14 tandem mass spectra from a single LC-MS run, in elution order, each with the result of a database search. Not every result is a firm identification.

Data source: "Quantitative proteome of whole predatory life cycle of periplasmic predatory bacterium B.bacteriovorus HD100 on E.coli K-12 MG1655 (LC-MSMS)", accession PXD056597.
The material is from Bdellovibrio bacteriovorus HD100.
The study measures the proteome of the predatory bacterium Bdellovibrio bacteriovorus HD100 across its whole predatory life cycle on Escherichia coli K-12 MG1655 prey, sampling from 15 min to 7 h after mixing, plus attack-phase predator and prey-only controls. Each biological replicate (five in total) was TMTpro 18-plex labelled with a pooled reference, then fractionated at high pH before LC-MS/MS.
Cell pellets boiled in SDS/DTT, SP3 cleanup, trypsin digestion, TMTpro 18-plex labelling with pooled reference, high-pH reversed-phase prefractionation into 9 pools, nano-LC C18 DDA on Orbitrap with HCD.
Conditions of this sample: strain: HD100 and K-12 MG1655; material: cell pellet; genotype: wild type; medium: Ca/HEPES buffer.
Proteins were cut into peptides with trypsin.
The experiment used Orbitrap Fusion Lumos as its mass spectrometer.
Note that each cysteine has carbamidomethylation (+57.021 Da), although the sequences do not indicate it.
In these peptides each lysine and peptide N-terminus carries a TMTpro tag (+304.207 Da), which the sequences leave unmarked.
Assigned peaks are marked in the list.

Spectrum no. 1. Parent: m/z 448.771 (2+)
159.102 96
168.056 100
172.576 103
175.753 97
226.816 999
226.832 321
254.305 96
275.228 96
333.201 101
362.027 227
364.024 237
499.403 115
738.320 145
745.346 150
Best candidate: not identified

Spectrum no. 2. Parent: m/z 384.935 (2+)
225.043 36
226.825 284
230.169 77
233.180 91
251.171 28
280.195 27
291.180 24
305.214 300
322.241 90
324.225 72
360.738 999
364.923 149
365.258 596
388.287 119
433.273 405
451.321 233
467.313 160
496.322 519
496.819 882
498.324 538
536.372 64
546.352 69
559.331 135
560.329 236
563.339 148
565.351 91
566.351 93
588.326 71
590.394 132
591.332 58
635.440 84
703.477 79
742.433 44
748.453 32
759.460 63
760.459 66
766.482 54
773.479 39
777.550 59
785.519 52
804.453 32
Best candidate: no confident match

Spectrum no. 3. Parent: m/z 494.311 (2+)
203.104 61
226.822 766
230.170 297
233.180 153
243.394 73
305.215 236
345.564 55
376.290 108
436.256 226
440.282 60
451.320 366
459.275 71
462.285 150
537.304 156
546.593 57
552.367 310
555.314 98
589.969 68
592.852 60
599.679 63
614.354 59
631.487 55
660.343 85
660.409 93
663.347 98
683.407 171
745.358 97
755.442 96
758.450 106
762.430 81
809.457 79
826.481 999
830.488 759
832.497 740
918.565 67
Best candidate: none found

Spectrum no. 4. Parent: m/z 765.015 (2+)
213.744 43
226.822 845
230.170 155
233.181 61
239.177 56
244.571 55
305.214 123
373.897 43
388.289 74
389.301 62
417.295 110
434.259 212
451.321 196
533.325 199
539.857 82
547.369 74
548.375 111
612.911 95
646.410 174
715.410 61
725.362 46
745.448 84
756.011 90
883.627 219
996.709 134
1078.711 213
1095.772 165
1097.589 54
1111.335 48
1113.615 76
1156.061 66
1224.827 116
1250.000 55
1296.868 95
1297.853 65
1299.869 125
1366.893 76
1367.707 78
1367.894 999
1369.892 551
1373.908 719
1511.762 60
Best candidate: no confident match

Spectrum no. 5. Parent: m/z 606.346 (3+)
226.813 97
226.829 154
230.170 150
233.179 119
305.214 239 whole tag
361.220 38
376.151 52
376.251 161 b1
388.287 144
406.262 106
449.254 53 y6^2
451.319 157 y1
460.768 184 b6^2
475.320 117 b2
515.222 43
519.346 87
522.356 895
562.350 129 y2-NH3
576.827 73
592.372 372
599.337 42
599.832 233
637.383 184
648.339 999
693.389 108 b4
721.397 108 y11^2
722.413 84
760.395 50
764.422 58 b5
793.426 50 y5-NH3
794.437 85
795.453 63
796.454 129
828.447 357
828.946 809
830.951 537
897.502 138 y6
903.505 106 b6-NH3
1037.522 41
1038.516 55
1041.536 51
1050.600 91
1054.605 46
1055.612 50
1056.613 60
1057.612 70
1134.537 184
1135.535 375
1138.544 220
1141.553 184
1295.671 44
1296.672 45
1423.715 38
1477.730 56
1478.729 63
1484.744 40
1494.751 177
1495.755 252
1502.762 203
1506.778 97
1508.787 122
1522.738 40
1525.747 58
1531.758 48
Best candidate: AVAM[+15.9949]ARSGSSQK
How sure: 45%

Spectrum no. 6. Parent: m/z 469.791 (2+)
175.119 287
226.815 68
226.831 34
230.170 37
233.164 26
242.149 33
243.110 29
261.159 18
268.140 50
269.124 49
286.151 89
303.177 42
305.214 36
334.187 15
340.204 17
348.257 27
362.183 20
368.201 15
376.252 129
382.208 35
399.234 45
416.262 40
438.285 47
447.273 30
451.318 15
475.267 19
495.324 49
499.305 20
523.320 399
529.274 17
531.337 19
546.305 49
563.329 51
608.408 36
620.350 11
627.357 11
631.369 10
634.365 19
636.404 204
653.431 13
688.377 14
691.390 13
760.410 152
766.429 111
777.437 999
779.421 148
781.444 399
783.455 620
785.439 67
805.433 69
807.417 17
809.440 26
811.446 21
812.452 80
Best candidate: none found

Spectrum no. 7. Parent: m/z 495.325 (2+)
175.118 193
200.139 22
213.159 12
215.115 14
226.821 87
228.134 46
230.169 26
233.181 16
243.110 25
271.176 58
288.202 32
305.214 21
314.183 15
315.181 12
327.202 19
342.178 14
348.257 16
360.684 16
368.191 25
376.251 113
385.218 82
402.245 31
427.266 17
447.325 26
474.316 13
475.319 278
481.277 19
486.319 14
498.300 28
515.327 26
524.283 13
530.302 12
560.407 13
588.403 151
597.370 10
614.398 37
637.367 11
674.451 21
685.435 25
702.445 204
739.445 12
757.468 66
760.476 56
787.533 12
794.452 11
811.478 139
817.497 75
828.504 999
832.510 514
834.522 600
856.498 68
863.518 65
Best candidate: not identified

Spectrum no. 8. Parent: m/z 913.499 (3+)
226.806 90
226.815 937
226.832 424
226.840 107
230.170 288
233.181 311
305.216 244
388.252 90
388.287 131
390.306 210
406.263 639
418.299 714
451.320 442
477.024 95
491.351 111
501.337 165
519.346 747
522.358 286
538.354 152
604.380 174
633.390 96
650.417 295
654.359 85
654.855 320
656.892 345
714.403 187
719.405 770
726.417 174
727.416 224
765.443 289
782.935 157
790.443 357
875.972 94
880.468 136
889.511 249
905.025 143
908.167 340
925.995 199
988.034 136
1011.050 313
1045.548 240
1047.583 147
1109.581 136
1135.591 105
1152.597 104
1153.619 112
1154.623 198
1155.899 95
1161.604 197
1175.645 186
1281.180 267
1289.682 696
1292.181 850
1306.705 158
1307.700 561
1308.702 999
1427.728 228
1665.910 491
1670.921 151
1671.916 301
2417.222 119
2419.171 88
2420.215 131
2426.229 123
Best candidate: none found

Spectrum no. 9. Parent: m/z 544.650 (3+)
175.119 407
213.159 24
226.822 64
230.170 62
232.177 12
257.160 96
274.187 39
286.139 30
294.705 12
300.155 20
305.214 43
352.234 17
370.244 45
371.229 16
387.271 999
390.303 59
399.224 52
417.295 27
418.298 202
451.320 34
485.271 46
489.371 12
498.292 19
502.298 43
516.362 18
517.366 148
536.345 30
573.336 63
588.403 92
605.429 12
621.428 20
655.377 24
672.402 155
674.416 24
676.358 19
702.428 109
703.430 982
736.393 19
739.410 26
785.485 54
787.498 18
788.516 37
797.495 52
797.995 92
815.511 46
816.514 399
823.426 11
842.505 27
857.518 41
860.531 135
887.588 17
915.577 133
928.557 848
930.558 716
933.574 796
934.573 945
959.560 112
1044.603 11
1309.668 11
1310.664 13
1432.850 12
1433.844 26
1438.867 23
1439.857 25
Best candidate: unidentified
Part of the spectrum fits: LVADLVR/2 at m/z 545.35, with y1 175.119, y2 274.187, y3 387.271, y4 502.298, b2 517.366, y5 573.336, b3 588.403, y6 672.402, b4 703.430, b5 816.514, b6 915.577

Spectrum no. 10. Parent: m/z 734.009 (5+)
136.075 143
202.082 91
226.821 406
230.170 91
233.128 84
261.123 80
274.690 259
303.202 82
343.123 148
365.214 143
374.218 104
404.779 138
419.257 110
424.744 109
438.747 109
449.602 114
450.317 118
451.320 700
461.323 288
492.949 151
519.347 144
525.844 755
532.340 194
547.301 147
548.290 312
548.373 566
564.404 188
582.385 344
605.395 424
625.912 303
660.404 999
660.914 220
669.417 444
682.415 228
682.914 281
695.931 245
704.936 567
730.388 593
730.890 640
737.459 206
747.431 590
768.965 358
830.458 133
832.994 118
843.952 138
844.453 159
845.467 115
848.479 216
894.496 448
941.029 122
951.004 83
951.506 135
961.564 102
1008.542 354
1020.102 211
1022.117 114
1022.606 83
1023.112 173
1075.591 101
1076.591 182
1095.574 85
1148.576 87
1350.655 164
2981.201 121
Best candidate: none found

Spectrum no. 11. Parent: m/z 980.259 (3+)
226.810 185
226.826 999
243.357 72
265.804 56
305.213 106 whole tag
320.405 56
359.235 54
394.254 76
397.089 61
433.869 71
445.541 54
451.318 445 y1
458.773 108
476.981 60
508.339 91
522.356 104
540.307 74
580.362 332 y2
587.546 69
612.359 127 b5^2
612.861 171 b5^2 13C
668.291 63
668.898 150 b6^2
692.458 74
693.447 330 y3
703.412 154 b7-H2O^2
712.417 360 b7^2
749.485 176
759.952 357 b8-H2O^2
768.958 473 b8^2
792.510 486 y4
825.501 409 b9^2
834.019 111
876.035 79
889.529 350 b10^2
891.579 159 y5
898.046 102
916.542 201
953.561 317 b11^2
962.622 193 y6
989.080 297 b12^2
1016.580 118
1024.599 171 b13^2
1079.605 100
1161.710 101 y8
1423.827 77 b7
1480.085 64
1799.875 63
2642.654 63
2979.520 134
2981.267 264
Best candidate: IKEEDLSLLQQAAVVIEK
How sure: 99%
Bonds covered: 13 of 17; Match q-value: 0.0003

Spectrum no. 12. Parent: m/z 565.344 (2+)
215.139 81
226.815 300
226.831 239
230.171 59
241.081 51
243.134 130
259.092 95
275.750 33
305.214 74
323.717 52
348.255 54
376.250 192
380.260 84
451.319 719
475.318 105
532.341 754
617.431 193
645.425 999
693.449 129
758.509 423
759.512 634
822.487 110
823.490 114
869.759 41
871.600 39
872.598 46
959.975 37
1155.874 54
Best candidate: no reliable match

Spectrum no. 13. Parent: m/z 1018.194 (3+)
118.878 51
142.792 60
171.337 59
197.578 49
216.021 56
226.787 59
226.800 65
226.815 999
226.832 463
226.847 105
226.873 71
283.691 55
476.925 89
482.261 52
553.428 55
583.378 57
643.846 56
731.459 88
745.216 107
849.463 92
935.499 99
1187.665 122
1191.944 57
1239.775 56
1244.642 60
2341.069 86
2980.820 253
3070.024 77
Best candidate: unidentified

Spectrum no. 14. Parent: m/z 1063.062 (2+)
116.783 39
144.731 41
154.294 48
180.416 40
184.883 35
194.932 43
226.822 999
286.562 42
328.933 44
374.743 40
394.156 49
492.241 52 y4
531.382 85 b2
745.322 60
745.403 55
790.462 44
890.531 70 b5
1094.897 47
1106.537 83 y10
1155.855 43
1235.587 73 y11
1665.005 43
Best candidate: LLLMDEPFAALDESTR
How sure: 90%
Bonds covered: 4 of 15; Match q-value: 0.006